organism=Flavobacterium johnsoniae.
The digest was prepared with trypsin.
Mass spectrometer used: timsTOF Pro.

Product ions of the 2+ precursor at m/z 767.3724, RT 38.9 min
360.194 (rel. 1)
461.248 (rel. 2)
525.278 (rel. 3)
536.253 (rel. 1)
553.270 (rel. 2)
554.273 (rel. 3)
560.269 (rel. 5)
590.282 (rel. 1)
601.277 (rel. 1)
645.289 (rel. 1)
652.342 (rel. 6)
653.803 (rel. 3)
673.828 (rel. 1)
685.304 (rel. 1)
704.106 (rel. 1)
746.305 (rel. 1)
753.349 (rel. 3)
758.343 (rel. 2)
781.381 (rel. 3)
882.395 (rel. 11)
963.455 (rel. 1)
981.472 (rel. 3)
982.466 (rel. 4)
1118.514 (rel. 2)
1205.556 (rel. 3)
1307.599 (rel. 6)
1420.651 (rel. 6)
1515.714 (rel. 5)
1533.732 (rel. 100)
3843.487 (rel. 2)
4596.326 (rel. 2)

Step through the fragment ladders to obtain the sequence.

Precursor record: m/z 767.3724 | charge 2+ | neutral mass 1532.730 Da.

Series: y; read from: C-terminus; start: water plus a proton (19.018):
y 360.194: +341.176 = an unassigned stretch
y 461.248: +101.054 = T
y 590.282: +129.034 = E
y 753.349: +163.067 = Y
y 882.395: +129.046 = E
y 981.472: +99.077 = V
y 1118.514: +137.042 = H
y 1205.556: +87.042 = S
y 1420.651: +215.095 = maybe N + T, or Q + S; order not shown
Between the last y ion and the whole peptide (MH+): 113.09 = L/I

The b-ion series, read from the N-terminus, with a start of 1.007 (one proton):
b 553.270: +552.263 = an unassigned stretch
b 652.342: +99.072 = V
b 781.381: +129.039 = E

The steps fix L<gap 215.095>SHVEYET<gap 341.176>, where a mass stands for residues that they leave open. L is written for L/I.

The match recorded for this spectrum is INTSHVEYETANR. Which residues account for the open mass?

- NT: calculated 215.091, observed 215.095
- ANR: calculated 341.181, observed 341.176
The peptide's calculated mass is 1532.722 Da.

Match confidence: secure
Ion assignments: 1533.73 (prec); 882.40 (y7); 1420.65 (y12); 652.34 (b6); 653.80 (y11++); 525.28 (a5); 1205.56 (y10); 981.47 (y8); 753.35 (y6); 781.38 (b7); 553.27 (b5); 461.25 (y4); 1118.51 (y9); 590.28 (y5); 360.19 (y3); 645.29 (y11-NH3++); 963.46 (y8-H2O); 536.25 (b5-NH3)